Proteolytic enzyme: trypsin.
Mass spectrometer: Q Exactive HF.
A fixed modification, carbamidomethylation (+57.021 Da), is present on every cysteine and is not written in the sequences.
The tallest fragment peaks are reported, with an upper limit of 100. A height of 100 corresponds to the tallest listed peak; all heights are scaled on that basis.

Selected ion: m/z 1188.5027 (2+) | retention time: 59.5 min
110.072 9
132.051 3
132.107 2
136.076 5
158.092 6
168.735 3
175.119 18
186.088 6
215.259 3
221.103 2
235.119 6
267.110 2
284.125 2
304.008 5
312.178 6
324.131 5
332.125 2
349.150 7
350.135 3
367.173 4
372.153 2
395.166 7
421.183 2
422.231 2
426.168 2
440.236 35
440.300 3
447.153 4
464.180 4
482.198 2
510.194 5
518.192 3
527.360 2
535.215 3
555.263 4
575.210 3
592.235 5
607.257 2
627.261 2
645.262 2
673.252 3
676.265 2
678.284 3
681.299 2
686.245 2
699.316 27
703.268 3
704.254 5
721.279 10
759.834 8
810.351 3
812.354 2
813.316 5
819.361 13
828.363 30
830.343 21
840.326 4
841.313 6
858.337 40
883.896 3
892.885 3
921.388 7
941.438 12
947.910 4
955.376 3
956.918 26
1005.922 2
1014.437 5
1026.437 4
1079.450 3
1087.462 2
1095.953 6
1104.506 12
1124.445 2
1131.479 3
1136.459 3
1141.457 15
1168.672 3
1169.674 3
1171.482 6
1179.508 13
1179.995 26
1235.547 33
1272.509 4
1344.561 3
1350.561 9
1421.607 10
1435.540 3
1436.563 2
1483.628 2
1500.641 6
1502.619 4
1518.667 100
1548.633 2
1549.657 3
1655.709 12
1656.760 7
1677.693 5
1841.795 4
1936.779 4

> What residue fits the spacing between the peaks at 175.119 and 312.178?
The gap comes to 137.059. The residue that fits is histidine (H), residue mass 137.059.

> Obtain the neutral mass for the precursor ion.
Take the m/z, subtract 1.00728, multiply what remains by 2, and you get 2374.991 Da.

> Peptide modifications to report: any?
No reportable modification.

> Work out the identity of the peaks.
175.119 y1 +R | 312.178 y2 +H | 440.236 y3 +Q | 555.263 y4 +D | 699.316 y6 +GS | 828.363 y7 +E | 941.438 y8 +L | 1104.506 y9 +Y | 1235.547 y10 +M | 1350.561 y11 +D | 1421.607 y12 +A | 1518.667 y13 +P | 759.834 y13++ | 1655.709 y14 +H | 892.885 y15++ +E | 1841.795 y16 +G | 921.388 y16++ | 956.918 y17++ +A | 1014.437 y18++ +D | 1095.953 y19++ +Y | 1131.479 y20++ +A | 186.088 b2 +NA | 349.150 b3 +Y | 464.180 b4 +D | 535.215 b5 +A | 592.235 b6 +G | 721.279 b7 +E | 858.337 b8 +H | 955.376 b9 +P | 1026.437 b10 +A | 1141.457 b11 +D | 1272.509 b12 +M | 1435.540 b13 +Y | 1548.633 b14 +L | 1677.693 b15 +E | 1936.779 b18 +GSD | 681.299 y6-H2O | 810.351 y7-H2O | 1500.641 y13-H2O | 819.361 y14-H2O++ | 947.910 y17-H2O++ | 1005.922 y18-NH3++ | 332.125 b3-NH3 | 447.153 b4-NH3 | 518.192 b5-NH3 | 575.210 b6-NH3 | 703.268 b7-H2O | 704.254 b7-NH3 | 840.326 b8-H2O | 841.313 b8-NH3 | 1124.445 b11-NH3 | 830.343 b15-H2O++ | 158.092 a2 | 1179.508 prec-H2O++ | 1179.995 prec-NH3++ | 235.119 internal-HP | 267.110 internal-EH | 284.125 internal-PAD | 324.131 internal-GEH | 350.135 internal-AYD | 395.166 internal-AGEH | 421.183 internal-GEHP | 110.072 Imm-H | 136.076 Imm-Y

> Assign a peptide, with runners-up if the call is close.
NAYDAGEHPADMYLEGSDQHR (99%)

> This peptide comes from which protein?
Isoleucine--tRNA ligase (ileS, A0AAI8MPZ0), residues 558 to 578.